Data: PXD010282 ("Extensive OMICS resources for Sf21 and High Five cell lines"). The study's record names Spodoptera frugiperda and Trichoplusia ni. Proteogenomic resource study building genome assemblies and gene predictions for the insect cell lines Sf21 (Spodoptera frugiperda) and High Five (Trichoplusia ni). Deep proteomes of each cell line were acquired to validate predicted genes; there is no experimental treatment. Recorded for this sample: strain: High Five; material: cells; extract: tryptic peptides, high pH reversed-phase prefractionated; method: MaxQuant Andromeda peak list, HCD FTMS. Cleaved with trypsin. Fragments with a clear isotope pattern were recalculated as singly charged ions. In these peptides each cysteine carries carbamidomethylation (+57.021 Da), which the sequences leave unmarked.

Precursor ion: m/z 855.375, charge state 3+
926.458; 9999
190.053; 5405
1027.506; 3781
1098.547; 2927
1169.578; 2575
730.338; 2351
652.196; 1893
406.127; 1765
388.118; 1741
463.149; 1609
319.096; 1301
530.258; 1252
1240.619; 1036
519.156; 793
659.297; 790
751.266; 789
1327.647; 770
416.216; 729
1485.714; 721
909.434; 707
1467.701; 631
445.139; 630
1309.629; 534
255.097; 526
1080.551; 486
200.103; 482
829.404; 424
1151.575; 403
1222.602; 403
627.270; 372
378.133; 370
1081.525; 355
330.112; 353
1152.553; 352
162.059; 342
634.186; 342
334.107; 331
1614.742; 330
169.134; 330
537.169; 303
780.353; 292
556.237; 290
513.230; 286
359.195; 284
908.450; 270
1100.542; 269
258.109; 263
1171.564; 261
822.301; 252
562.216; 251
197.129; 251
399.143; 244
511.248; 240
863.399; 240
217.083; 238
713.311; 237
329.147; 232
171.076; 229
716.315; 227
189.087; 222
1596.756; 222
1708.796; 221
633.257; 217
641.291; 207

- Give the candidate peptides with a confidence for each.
  (+42.01)-M(+15.99)ESMDVAQEGTSAAATPVAENGPDK, very strong

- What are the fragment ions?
  359.20 -> y3 | 416.22 -> y4 | 530.26 -> y5 | 659.30 -> y6 | 730.34 -> y7 | 829.40 -> y8 | 926.46 -> y9 | 1027.51 -> y10 | 1098.55 -> y11 | 1169.58 -> y12 | 1240.62 -> y13 | 1327.65 -> y14 | 1485.71 -> y16 | 190.05 -> b1 | 319.10 -> b2 | 406.13 -> b3 | 537.17 -> b4 | 652.20 -> b5 | 751.27 -> b6 | 822.30 -> b7 | 513.23 -> y5-NH3 | 641.29 -> y6-H2O | 713.31 -> y7-NH3 | 908.45 -> y9-H2O | 909.43 -> y9-NH3 | 1081.53 -> y11-NH3 | 1151.58 -> y12-H2O | 1152.55 -> y12-NH3 | 1222.60 -> y13-H2O | 1309.63 -> y14-H2O | 1467.70 -> y16-H2O | 1596.76 -> y17-H2O | 863.40 -> y18-NH3++ | 255.10 -> b2-CH4SO | 388.12 -> b3-H2O | 519.16 -> b4-H2O | 634.19 -> b5-H2O | 162.06 -> a1 | 378.13 -> a3 | 169.13 -> internal PV-CO | 171.08 -> internal TS-H2O | 189.09 -> internal TS | 197.13 -> internal PV | 200.10 -> internal AQ | 217.08 -> internal ES | 258.11 -> internal QE | 329.15 -> internal AQE | 334.11 -> internal SMD | 463.15 -> internal ESMD | 511.25 -> internal PVAEN